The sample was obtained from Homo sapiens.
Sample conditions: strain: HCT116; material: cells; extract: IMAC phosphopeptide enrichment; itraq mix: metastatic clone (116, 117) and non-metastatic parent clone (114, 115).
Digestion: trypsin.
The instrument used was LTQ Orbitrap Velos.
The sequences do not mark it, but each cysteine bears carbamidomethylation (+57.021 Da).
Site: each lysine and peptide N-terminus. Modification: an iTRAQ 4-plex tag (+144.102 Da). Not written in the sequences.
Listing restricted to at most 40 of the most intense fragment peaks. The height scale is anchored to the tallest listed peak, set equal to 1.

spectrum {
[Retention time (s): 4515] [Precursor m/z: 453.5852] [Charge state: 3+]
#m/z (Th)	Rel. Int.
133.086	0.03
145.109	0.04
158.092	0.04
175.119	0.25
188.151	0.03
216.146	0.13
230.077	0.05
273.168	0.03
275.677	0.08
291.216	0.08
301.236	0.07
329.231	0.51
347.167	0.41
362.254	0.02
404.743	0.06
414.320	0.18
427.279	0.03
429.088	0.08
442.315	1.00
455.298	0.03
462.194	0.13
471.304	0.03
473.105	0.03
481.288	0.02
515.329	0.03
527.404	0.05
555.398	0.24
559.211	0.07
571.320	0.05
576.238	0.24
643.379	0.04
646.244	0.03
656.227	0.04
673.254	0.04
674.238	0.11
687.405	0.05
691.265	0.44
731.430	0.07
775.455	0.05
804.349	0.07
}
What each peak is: 175.119 y1 +R, 347.167 y3 +GD, 462.194 y4 +D, 576.238 y5 +N, 691.265 y6 +D, 804.349 y7 +L, 216.146 b1 +A, 329.231 b2 +I, 442.315 b3 +L, 555.398 b4 +I, 158.092 y1-NH3, 559.211 y5-NH3, 673.254 y6-H2O, 674.238 y6-NH3, 188.151 a1, 301.236 a2, 414.320 a3, 527.404 a4, 230.077 int. DN, 145.109 cleaved tag
Match: AILILDNDGDR, very high, 99%
Modified residues: only the fixed ones; Precursor error: +1.1 ppm; Explained intensity: 82%; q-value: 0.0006; Protein: Coatomer subunit zeta-1 (COPZ1, P61923); Species: Homo sapiens; Measured neutral mass: 1357.734 Da